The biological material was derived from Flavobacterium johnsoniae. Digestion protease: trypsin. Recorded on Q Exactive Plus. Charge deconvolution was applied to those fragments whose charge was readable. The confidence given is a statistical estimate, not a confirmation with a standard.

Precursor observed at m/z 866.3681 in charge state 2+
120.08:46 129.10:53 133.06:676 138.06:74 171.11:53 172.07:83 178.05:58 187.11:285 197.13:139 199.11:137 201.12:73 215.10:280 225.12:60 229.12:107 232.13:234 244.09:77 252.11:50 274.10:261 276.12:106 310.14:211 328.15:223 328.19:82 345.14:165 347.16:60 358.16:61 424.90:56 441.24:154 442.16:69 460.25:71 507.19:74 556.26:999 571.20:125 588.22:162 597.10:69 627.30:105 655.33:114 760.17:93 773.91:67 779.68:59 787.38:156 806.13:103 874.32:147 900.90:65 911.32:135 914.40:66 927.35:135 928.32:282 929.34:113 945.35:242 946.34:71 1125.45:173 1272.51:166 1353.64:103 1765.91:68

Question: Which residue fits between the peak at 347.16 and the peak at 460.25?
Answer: Observed 113.09, residue mass 113.08, matched to leucine or isoleucine (L/I).

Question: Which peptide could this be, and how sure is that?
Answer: SDAANENGDAPTEIDVN
Assignment confidence: very strong, 99%
Close rivals: none close

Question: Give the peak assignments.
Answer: 556.26 PTEID internal, 133.06 y1, 928.32 b10-NH3, 215.10 y2-NH3, 274.10 b3, 945.35 b10, 232.13 y2, 328.15 PTE internal, 310.14 PTE-H2O internal, 1125.45 b12-H2O, 1272.51 b13, 345.14 b4, 588.22 b6, 787.38 y7, 441.24 PTEI internal, 874.32 b9, 199.11 PT internal, 927.35 b10-H2O, 571.20 b6-NH3, 655.33 PTEIDV internal, 229.12 ID internal, 172.07 NG internal, 328.19 IDV internal, 244.09 NE internal, 201.12 ID-CO internal, 460.25 y4, 442.16 b5-NH3, 358.16 EID internal, 347.16 y3, 171.11 PT-CO internal

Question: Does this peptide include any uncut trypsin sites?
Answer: No.

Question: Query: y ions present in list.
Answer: y1, y2, y3, y4 and y7.

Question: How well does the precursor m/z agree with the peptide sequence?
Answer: Against the calculated m/z of 866.3688, the error is -0.8 ppm.